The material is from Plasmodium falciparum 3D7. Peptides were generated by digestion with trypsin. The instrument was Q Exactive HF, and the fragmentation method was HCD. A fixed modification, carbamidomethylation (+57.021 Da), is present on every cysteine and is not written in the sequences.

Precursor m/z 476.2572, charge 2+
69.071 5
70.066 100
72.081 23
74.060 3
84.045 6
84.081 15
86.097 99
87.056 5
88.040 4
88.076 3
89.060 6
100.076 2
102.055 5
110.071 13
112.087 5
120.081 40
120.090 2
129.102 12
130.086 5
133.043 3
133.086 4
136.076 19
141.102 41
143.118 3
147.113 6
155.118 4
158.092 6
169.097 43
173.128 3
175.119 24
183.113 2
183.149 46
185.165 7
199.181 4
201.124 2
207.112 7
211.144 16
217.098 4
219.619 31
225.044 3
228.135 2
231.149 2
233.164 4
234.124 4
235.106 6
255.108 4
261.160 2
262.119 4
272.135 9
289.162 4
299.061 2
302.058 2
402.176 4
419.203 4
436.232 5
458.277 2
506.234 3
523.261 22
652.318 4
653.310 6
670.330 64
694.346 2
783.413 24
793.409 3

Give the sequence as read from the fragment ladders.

Precursor: m/z 476.2572; charge: 2+; neutral mass: 950.500 Da.

The y-ion series, read from the C-terminus, with a start of 19.018 (water plus a proton):
y1 175.119: +156.101 = R
y2 289.162: +114.043 = N
y3 436.232: +147.070 = F
y4 523.261: +87.029 = S
y5 670.330: +147.069 = F
y6 783.413: +113.083 = L/I
MH+ minus the last y ion: 168.09 = possibly A + P (order not shown)

What the steps support is <gap 168.09>LFSFNR; they leave the rest open. Each L may be isoleucine.

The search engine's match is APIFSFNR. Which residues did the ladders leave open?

AP accounts for the 168.09 gap (calc. 168.090).
Its calculated mass is 950.497 Da, and the precursor gives 950.500.

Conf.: near certain
Fragment matches:
- y_1, 175.119
- y_2, 289.162
- y_3, 436.232
- y_4, 523.261
- y_5, 670.330
- y_6, 783.413
- b_2, 169.097
- y_1-17, 158.092
- y_2-17, 272.135
- y_3-17, 419.203
- y_4-17, 506.234
- y_5-18, 652.318
- y_5-17, 653.310
- a_2, 141.102
- internal-PI-28, 183.149
- internal-FS-28, 207.112
- internal-PI, 211.144
- internal-FS-18, 217.098
- internal-IF-28, 233.164
- internal-FN-28, 234.124
- internal-FS, 235.106
- internal-IF, 261.160
- internal-FN, 262.119
- imm P, 70.066
- imm L/I, 86.097
- imm N, 87.056
- imm R-17, 112.087
- imm F, 120.081